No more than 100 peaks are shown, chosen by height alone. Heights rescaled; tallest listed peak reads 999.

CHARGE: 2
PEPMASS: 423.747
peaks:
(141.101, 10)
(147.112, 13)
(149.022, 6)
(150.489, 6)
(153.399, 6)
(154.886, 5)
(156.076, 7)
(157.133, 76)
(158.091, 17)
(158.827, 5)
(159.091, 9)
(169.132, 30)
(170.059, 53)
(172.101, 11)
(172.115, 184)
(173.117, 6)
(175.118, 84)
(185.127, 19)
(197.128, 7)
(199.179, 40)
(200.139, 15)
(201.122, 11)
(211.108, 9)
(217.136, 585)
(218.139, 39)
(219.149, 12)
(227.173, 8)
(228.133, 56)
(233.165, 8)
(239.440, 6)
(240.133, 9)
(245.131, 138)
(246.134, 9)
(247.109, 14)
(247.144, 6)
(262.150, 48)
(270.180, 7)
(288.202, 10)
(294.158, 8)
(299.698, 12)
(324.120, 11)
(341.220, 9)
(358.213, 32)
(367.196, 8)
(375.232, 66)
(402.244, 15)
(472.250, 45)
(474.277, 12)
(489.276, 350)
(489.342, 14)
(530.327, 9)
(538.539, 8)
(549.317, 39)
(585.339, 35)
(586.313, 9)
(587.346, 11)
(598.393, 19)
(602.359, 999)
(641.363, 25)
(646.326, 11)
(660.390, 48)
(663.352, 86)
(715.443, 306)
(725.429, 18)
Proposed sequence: MINIISR
Est. probability: 75%
Alternative assignments: MIINISR, probability 25%
These differ by one swap of neighbours.
Precursor neutral mass: 845.479 Da
Labelled peaks, taking the likeliest candidate: 158.091: y1-NH3, 175.118: y1, 199.179: internal II-CO, 200.139: internal IN-CO, 201.122: internal IS, 217.136: a2, 218.139: a2 M+1, 227.173: internal II, 228.133: internal IN, 245.131: b2, 246.134: b2 M+1, 262.150: y2, 375.232: y3, 585.339: b5, 602.359: y5, 715.443: y6

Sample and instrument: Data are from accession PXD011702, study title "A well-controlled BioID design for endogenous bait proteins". The specimen is from Homo sapiens. The enzyme used for digestion was trypsin. Spectrometer: Q Exactive. Charge deconvolution was applied to those fragments whose charge was readable.